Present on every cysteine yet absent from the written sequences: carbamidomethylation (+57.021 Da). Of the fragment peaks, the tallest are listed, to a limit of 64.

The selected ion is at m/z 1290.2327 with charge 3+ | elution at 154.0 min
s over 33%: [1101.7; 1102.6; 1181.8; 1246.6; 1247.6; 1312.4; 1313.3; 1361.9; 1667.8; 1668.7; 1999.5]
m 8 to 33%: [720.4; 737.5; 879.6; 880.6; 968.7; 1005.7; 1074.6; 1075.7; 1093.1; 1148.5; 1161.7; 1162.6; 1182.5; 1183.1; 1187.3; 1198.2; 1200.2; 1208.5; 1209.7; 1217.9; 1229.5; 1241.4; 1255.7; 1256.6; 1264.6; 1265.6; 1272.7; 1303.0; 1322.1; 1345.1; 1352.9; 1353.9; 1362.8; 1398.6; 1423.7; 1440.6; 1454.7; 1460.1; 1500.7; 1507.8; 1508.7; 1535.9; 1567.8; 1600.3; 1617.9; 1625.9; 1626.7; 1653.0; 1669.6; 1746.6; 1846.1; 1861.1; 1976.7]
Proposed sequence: IDDIYGDQNLVCTCPPMEMYYESPFVDELAQR
Probability: 60%
Measured neutral mass: 3867.676 Da
What each peak is: 1074.6 = y9, 1075.7 = y9 iso1, 1101.7 = y18++, 1161.7 = y10, 1162.6 = y10 iso1, 1181.8 = y19++, 1208.5 = b20++, 1229.5 = b11-NH3, 1246.6 = b11, 1272.7 = y11-H2O, 1312.4 = y21++, 1361.9 = y22++, 1507.8 = b13, 1508.7 = b13 iso1, 1667.8 = b14, 1668.7 = b14 iso1

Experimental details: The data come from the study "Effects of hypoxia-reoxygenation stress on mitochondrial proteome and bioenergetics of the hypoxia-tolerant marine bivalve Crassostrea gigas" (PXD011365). Source species: Magallana gigas. Sample details: material: gill mitochondria; extract: phosphoprotein-enriched mitochondrial proteins. The proteins underwent trypsin digestion. Fragmentation mode: CID. Fragment tolerance: 0.5 m/z.